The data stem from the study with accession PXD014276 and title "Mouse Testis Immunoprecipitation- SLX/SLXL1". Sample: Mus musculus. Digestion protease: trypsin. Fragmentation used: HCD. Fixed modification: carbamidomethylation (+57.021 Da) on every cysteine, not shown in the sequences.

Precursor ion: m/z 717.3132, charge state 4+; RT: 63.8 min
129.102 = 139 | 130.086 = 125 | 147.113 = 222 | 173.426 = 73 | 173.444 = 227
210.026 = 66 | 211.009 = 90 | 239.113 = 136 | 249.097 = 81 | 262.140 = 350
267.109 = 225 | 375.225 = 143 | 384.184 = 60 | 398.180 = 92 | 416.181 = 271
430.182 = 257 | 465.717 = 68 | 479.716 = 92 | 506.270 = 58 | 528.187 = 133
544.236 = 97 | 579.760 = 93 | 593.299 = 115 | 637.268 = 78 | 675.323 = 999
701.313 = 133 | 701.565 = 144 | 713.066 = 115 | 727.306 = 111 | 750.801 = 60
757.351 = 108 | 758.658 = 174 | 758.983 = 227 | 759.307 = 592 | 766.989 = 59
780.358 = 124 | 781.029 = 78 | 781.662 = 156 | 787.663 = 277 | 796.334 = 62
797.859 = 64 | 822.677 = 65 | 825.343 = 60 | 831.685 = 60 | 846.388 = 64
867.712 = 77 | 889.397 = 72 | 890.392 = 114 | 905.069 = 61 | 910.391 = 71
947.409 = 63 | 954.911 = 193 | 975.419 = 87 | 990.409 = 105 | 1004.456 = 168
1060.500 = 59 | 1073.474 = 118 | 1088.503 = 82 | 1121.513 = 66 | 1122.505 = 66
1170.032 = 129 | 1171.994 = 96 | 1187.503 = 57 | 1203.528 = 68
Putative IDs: {"HENM(ox)PPHVEADEDIRDEQDSMLDK": "99%"}
Elemental formula: C116H180N34O47S2
Error: +1.9 ppm
Intensity explained: 67%
Bond coverage: 15 of 23
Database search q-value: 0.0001
Peaks accounted for:
147.113	y1
262.140	y2
375.225	y3
506.270	y4
593.299	y5
675.323	y11++
890.392	y15++
954.911	y16++
1004.456	y17++
1121.513	y19++
1170.032	y20++
780.358	y20+++
910.391	y23+++
267.109	b2
528.187	b4
430.182	b7++
479.716	b8++
544.236	b9++
579.760	b10++
637.268	b11++
759.307	b13++
758.658	b19+++
787.663	b20+++
129.102	y1-H2O
130.086	y1-NH3
947.409	y8-H2O
249.097	b2-H2O
750.801	b13-NH3++
1171.994	b20-H2O++
239.113	a2
701.313	precursor-CH4SO++++
713.066	precursor-NH3++++
701.565	precursor-CH4SO++++ isotope